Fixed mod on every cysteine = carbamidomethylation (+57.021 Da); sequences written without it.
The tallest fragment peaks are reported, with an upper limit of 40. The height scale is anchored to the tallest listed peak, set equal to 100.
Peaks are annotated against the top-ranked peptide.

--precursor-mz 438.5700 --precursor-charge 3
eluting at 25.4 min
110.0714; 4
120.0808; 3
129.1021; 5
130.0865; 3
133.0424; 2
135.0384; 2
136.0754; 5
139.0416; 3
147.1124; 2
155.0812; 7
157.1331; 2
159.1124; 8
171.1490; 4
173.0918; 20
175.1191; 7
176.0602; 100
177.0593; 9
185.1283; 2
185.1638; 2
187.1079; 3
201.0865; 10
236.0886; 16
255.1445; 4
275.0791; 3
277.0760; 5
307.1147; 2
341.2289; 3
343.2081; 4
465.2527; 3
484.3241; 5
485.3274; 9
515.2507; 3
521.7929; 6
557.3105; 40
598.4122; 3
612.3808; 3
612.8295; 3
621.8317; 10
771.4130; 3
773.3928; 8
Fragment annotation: 175.1191 -> y1 +R, 343.2081 -> y3 +AP, 773.3928 -> y7, 465.2527 -> y8++ +R, 521.7929 -> y9++ +L, 557.3105 -> y10++ +A, 621.8317 -> y11++ +E, 201.0865 -> b2 +AE, 255.1445 -> y2-NH3, 612.8295 -> y11-H2O++, 173.0918 -> a2, 341.2289 -> internal ALR, 120.0808 -> immonium F
ID: AEALRPFGEAPR
P(correct): 99%
Formula: C58H92N18O17
Theoretical neutral mass: 1312.6888 Da
Mass error: -0.5 ppm
Protein match: Glypican-1 (GPC1, P35052)
Protein positions: 196-207

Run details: The sample comes from Homo sapiens. Conditions of this sample: material: urine; clinical group: healthy; extract: protein fraction (ultrafiltration retentate, digested); fraction: fraction 6; method: LC-MS/MS, Q Exactive. Precursors were fragmented using HCD.